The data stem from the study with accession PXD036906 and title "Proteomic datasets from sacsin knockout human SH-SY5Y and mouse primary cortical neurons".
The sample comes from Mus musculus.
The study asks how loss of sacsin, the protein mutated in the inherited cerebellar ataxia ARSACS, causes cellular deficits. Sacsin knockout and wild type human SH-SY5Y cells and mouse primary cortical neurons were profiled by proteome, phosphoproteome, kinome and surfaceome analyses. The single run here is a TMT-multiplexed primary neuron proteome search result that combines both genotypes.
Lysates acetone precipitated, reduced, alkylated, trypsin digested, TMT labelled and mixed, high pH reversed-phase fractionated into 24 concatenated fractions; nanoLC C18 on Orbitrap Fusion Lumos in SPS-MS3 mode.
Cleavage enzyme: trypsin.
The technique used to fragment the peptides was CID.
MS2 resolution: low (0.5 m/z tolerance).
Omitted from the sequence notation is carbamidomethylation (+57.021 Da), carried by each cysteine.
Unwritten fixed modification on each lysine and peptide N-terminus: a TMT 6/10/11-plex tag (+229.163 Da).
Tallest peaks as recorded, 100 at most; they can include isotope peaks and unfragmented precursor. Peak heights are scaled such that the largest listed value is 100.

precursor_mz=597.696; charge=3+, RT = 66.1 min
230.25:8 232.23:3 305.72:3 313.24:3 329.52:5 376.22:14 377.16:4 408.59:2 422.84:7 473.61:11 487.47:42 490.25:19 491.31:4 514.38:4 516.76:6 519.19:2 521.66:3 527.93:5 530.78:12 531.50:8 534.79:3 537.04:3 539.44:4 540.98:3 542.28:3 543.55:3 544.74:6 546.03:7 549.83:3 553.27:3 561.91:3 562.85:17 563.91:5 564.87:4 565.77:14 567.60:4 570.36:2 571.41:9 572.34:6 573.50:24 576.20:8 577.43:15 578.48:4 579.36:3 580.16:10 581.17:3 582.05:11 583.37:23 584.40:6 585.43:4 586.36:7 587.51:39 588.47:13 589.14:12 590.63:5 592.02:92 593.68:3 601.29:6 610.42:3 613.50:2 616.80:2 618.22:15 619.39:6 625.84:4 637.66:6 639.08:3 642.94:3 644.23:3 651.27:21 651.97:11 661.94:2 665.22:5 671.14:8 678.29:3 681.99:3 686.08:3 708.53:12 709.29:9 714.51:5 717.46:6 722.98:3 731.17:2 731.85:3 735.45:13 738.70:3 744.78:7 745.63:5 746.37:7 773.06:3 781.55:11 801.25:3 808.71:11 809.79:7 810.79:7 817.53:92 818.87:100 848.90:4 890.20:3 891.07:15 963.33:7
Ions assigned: y(1) 376.22, y(1) 13C 377.16, b(4)(2+) 487.47, y(2) 490.25, y(2) 13C 491.31, b(5)(2+) 530.78, b(6)(2+) 587.51, precursor-H2O(3+) 592.02, y(3) 618.22, y(3) 13C 619.39, b(7)(2+) 651.27, b(8)(2+) 708.53
Peptide: AKWESLQNK, confident
Modified residues: only the fixed ones; Matched intensity: 28%; Cleavages seen: 5 of 8; Organism: Mus musculus